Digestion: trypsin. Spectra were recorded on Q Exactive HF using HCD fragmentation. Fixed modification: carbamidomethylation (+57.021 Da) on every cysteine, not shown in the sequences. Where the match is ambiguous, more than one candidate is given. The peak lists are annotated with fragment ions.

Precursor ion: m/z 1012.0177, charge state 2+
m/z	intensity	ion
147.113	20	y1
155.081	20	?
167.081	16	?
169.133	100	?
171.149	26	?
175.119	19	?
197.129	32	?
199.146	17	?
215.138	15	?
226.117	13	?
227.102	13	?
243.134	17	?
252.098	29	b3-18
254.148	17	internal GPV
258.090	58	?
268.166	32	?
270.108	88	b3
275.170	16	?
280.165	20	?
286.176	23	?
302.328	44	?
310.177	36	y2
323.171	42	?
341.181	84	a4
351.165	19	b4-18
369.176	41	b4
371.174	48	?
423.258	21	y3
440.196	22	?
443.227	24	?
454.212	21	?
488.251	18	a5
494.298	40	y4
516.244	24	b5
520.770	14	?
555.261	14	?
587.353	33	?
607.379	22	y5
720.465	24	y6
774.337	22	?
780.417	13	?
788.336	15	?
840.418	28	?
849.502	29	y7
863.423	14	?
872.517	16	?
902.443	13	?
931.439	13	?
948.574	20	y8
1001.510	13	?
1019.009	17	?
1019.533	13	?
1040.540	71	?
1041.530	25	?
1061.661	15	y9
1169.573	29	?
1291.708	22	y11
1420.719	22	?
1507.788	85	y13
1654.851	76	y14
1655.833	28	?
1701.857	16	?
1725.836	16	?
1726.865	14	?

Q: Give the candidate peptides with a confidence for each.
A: DGPVFSEDDLVELLALYK
Estimated probability: 99%
Not ruled out: nothing close

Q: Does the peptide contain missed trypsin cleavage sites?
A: None present.